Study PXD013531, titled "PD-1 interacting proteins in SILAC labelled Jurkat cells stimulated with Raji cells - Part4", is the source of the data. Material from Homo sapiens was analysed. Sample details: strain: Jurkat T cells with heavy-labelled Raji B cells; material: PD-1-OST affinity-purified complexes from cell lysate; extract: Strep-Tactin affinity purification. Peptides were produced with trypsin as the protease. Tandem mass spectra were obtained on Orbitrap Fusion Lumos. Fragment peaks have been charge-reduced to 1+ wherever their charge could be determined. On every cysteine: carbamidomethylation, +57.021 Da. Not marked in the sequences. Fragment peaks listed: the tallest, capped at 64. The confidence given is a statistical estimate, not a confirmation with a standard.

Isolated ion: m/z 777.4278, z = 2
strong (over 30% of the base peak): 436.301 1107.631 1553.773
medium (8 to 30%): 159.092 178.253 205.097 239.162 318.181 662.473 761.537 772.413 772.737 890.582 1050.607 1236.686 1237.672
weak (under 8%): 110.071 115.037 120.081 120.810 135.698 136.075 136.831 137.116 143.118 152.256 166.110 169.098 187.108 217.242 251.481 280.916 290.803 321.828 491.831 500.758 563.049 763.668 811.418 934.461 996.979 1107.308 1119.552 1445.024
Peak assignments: 120.081 [imm F]; 137.116 [y1-H2O]; 169.098 [int(PA)]; 205.097 [b2]; 318.181 [b3]; 436.301 [y4]; 662.473 [y6]; 761.537 [y7]; 890.582 [y8]; 1050.607 [y9]; 1107.631 [y10]; 1236.686 [y11]
Interpretation: FGLEGCEVLIPALK(+8.01)
Probability correct: 99%
Could also be: none close
Mass error: -0.3 ppm
Matched intensity: 52%
Bonds covered: 8 of 13
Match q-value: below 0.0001
Species: Homo sapiens